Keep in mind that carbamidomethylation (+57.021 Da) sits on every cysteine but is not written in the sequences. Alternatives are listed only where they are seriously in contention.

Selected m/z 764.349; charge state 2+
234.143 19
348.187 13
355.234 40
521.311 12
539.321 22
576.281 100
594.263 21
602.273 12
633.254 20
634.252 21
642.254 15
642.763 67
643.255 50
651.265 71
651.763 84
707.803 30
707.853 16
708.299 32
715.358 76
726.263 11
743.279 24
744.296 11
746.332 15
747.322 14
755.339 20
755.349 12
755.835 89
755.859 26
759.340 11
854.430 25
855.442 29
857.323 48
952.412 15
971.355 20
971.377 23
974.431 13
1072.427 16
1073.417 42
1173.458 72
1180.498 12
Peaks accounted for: 234.143: y2 +SK, 348.187: y3 +N, 576.281: y5 +PM, 743.279: y6 +S[+79.9663], 857.323: y7 +N, 971.355: y8 +N, 1072.427: y9 +T, 1173.458: y10 +T, 651.265: y11++ +Q, 707.803: y12++ +L, 355.234: b3 +LLQ, 952.412: b8, 1180.498: b10 +PM, 759.340: y7-H3PO4, 974.431: y9-H3PO4, 602.273: y11-H3PO4++, 642.254: y11-H2O++, 539.321: b5-H2O, 854.430: b8-H3PO4, 715.358: parent-H3PO4++, 755.339: parent-H2O++, 755.835: parent-NH3++, 651.763: y11++ 13C, 708.299: y12++ 13C
Top candidate: LLQTTNNS[+79.9663]PMNSK [99%]
Modifications: phosphorylation on S8
Calculated monoisotopic mass: 1526.6800 Da
Matched intensity: 69%
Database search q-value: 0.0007
Protein: GTP-binding protein 1 (GTPBP1, O00178)
Protein's organism: Homo sapiens
Order not fixed by the main ion series: P9-M10, S12-K13

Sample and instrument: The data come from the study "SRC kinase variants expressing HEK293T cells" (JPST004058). The analysed material came from Homo sapiens. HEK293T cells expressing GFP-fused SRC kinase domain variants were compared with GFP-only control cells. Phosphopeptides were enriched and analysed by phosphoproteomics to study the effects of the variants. The sample: strain: HEK293T; material: cell lysate; extract: TiO2 phosphopeptide enrichment. Digestion protease: trypsin.